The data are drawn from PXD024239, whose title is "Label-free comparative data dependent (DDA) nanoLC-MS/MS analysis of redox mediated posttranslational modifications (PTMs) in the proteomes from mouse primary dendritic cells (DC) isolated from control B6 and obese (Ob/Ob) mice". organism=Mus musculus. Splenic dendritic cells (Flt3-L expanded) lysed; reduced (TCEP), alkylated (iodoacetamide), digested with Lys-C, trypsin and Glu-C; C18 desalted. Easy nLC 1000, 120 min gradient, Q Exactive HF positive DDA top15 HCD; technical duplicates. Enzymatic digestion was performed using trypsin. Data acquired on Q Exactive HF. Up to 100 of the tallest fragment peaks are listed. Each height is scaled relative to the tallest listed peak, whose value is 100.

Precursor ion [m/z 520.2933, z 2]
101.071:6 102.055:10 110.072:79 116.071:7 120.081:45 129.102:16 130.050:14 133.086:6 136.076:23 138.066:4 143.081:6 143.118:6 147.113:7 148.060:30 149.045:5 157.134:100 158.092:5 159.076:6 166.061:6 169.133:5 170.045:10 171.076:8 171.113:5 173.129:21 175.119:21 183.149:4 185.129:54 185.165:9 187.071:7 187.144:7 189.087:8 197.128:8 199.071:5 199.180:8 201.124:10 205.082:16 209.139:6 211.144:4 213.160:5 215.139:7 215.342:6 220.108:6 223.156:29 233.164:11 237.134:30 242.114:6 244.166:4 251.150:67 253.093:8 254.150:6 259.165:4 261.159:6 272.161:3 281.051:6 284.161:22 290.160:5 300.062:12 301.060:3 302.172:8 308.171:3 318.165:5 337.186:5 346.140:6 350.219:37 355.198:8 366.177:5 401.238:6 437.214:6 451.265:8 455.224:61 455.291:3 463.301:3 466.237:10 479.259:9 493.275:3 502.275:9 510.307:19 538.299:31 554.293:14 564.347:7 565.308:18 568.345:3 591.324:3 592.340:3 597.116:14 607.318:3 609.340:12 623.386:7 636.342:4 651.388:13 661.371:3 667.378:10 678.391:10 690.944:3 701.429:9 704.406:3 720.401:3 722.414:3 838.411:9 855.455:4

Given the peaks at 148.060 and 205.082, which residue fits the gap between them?
The separation is 57.022, consistent with glycine (G) at residue mass 57.021.

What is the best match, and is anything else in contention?
LASTLVHLGE
Assignment confidence: very high, 99%
Close rivals: none

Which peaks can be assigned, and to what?
ion	m/z
Imm-E	102.055
Imm-H	110.072
y1-H2O	130.050
y1	148.060
a2	157.134
b2	185.129
y2-H2O	187.071
y2	205.082
a3	244.166
b3-H2O	254.150
b3	272.161
int. STL-H2O	284.161
int. STL	302.172
int. HLG	308.171
y3	318.165
int. LVH	350.219
b4-H2O	355.198
int. STLV	401.238
y4-H2O	437.214
int. TLVH	451.265
y4	455.224
int. LVHL	463.301
y5	554.293
y6	667.378
b7-H2O	704.406
b7	722.414
y8	855.455